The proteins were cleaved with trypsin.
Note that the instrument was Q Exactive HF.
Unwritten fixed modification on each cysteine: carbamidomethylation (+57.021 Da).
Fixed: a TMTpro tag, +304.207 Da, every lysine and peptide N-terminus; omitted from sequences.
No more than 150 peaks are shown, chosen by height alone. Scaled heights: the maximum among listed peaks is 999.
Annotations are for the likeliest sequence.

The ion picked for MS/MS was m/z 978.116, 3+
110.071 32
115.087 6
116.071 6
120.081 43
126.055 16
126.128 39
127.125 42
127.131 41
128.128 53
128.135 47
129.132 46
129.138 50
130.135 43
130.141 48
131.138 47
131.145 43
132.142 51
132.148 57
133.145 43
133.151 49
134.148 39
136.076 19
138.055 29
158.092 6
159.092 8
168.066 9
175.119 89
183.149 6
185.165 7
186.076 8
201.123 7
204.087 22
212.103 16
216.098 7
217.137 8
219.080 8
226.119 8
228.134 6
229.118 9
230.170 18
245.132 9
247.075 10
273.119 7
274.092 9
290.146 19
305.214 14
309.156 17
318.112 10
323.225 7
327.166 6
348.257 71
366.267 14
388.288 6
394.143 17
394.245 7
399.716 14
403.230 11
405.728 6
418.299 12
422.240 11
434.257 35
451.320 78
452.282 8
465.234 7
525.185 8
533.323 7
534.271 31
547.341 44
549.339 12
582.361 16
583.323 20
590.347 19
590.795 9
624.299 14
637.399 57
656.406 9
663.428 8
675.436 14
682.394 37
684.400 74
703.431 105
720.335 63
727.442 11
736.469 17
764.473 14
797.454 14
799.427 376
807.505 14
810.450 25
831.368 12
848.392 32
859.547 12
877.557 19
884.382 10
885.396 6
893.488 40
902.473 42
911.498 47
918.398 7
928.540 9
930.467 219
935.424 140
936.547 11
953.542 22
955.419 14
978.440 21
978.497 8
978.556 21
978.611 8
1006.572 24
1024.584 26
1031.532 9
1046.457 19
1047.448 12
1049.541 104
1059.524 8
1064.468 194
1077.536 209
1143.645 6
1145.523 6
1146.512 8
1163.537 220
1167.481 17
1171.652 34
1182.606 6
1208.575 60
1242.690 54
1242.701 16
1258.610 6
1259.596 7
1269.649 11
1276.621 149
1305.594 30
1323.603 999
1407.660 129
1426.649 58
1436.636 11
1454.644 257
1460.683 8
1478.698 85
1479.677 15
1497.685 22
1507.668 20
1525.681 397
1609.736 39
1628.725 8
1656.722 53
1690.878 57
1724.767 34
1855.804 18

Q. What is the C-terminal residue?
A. Arginine, symbol R.

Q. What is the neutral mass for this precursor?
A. With 1.00728 as the proton mass, (m/z − 1.00728) × 3 = 2931.326 Da.

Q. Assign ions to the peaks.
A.
  110.071 immonium H
  120.081 immonium F
  126.128 reporter ion
  127.125 reporter ion
  127.131 reporter ion
  128.128 reporter ion
  128.135 reporter ion
  129.132 reporter ion
  129.138 reporter ion
  130.135 reporter ion
  130.141 reporter ion
  131.138 reporter ion
  131.145 reporter ion
  132.142 reporter ion
  132.148 reporter ion
  133.145 reporter ion
  133.151 reporter ion
  134.148 reporter ion
  158.092 y1-NH3
  175.119 y1
  201.123 internal VE-CO
  216.098 internal SQ
  217.137 internal ML-CO
  219.080 internal DM-CO
  229.118 internal VE
  245.132 internal ML
  247.075 internal DM
  273.119 y2-NH3
  290.146 y2
  305.214 whole tag
  318.112 internal DMA
  394.143 internal DMF
  403.230 y3
  434.257 b1
  525.185 internal DMFM
  534.271 y4
  547.341 b2
  656.406 a3
  684.400 b3
  720.335 y6
  799.427 b4
  831.368 y7-NH3
  848.392 y7
  902.473 a5
  918.398 y8-NH3
  930.467 b5
  935.424 y8
  1046.457 y9-H2O
  1049.541 a6
  1059.524 b6-H2O
  1064.468 y9
  1077.536 b6
  1145.523 y10-H2O
  1146.512 y10-NH3
  1163.537 y10
  1208.575 b7
  1258.610 y11-H2O
  1259.596 y11-NH3
  1276.621 y11
  1305.594 b8-H2O
  1323.603 b8
  1407.660 y12
  1426.649 a9
  1436.636 b9-H2O
  1454.644 b9
  1460.683 y13-H2O
  1478.698 y13
  1497.685 a10
  1507.668 b10-H2O
  1525.681 b10
  1609.736 y14
  1628.725 a11
  1656.722 b11
  1724.767 y15
  1855.804 y16

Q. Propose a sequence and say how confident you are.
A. ELHDMFMDMAMLVESQGEMIDR
Match confidence: 0.99

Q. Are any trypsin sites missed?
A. None.